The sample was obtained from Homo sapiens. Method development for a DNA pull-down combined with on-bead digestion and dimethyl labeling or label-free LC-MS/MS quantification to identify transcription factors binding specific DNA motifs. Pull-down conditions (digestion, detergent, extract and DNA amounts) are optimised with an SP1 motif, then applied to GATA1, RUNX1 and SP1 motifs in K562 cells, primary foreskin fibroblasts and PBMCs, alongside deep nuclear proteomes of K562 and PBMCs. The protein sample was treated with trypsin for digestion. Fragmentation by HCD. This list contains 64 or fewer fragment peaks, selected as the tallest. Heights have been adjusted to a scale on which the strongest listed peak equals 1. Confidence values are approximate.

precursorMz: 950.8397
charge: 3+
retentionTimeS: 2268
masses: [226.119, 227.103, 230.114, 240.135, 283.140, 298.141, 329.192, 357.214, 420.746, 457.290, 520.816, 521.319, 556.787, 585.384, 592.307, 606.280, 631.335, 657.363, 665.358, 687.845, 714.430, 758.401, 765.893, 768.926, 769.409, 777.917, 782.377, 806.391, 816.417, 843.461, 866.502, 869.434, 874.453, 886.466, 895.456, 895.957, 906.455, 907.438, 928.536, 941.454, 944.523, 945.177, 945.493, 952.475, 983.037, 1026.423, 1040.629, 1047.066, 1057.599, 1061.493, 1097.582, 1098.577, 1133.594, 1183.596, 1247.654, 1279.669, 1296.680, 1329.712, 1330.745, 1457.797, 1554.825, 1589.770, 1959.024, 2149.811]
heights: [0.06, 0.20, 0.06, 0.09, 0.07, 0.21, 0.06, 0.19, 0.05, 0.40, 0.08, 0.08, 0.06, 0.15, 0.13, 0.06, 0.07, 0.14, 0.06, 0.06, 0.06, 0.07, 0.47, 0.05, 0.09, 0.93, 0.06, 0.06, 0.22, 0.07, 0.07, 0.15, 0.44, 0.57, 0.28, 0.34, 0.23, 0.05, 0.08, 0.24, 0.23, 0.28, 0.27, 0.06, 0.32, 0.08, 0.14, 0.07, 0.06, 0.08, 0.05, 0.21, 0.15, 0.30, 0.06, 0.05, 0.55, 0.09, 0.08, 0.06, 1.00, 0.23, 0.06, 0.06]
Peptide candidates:
1) KEVTQATQPEAIPQGTNITEEKPGRK - 99%
Error: +3.1 ppm
From protein: BCL-6 corepressor (BCOR, Q6W2J9)
Measured neutral mass: 2849.497 Da
Order not shown by the fragments: K1-V3, T4-A6, P9-E10, G15-N17, P23-K26
Fragment assignments: QP internal at 226.119 | PE internal at 227.103 | TQ internal at 230.114 | b2-H2O at 240.135 | PQG internal at 283.140 | PEA internal at 298.141 | b3 at 357.214 | y4 at 457.290 | b10^2 at 556.787 | y5 at 585.384 | b11^2 at 592.307 | b6 at 657.363 | y12^2 at 665.358 | y6 at 714.430 | b7 at 758.401 | y14-NH3^2 at 769.409 | y14^2 at 777.917 | y7 at 843.461 | b8-NH3 at 869.434 | b8 at 886.466 | y8 at 944.523 | p-NH3^3 at 945.177 | b18-NH3^2 at 945.493 | y18^2 at 983.037 | y19^2 at 1047.066 | y9 at 1057.599 | y20^2 at 1097.582 | b11 at 1183.596 | y23^2 at 1247.654 | b12-NH3 at 1279.669 | b12 at 1296.680 | y12 at 1329.712 | y13 at 1457.797 | y14 at 1554.825